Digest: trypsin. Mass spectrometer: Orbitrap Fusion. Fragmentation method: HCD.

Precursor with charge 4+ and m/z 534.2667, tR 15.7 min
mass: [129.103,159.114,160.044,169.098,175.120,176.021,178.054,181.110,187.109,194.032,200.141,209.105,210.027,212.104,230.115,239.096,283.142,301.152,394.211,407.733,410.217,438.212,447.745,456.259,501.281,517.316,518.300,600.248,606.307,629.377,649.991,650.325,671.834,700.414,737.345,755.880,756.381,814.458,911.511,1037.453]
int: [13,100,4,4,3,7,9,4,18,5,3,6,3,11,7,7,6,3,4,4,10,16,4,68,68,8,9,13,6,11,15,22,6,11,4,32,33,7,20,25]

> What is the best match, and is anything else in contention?
SVTQAHPAMANDPNAKPTGAR
Confidence: near certain

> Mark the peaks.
{"y1": 175.120, "y5": 501.281, "y6": 629.377, "y7": 700.414, "y8": 814.458, "y8^2": 407.733, "y9": 911.511, "y9^2": 456.259, "y13^2": 671.834, "y15^2": 755.880, "y19^3": 649.991, "b2": 187.109, "y9-NH3^2": 447.745, "b2-H2O": 169.098, "a2": 159.114, "internal-AH-CO": 181.110, "internal-AK": 200.141, "internal-AH": 209.105, "internal-PN": 212.104, "internal-TQ": 230.115, "internal-PNA": 283.142, "internal-TQA": 301.152, "internal-TQAH": 438.212, "internal-PAMAND": 600.248, "y19^3 iso1": 650.325, "y15^2 iso1": 756.381}

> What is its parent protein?
Uncharacterized protein (kuste3558, Q1Q2S9, Kuenenia stuttgartiensis), residues 464 to 484; the same sequence is also encoded elsewhere (other genes: 2).

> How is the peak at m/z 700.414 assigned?
Ion y7 is the peak at m/z 700.414: the last 7 residues (AKPTGAR), charge 1+.